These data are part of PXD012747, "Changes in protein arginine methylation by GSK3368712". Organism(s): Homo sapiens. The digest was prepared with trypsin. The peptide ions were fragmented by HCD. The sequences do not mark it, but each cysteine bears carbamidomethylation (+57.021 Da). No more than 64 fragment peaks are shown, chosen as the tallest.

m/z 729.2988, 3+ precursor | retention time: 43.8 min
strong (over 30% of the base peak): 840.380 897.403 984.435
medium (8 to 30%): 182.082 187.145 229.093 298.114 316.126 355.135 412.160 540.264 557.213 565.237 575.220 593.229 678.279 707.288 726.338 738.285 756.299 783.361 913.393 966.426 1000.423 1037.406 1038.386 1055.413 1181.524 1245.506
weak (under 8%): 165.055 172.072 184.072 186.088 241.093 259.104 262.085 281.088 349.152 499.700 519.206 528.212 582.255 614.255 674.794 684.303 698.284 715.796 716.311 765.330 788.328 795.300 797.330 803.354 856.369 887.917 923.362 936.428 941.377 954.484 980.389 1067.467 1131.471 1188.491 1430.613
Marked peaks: 182.08 is y1 +Y, 540.26 is y4 +R[+14.0157]GM, 726.34 is y5 +W, 783.36 is y6 +G, 840.38 is y7 +G, 897.40 is y8 +G, 984.44 is y9 +S, 1131.47 is y10 +M[+15.9949], 1188.49 is y11 +G, 1245.51 is y12 +G, 1430.61 is y14 +GQ, 715.80 is y14(2+), 797.33 is y15(2+) +Y, 172.07 is b3 +GGG, 229.09 is b4 +G, 316.13 is b5 +S, 593.23 is b8 +GGY, 756.30 is b9 +Y, 941.38 is b11 +GQ, 1055.41 is b13 +GG, 966.43 is y9-18, 1067.47 is y10-64, 614.26 is y12-18(2+), 678.28 is y13-18(2+), 707.29 is y14-17(2+), 765.33 is y15-64(2+), 788.33 is y15-18(2+), 298.11 is b5-18, 355.14 is b6-18, 412.16 is b7-18, 575.22 is b8-18, 738.29 is b9-18, 795.30 is b10-18, 923.36 is b11-18, 980.39 is b12-18, 1037.41 is b13-18, 1038.39 is b13-17, 565.24 is a8, 186.09 is int GQ, 259.10 is int GGGS, 262.09 is int GGM[+15.9949], 349.15 is int YGQ
Putative peptide: GGGGSGGYYGQGGM[+15.9949]SGGGWR[+14.0157]GMY [99%]
Formula: C92H128N28O31S2
Share of listed intensity explained: 81%
Protein match: Heterogeneous nuclear ribonucleoprotein H3 (HNRNPH3, P31942)
Measured neutral mass: 2184.875 Da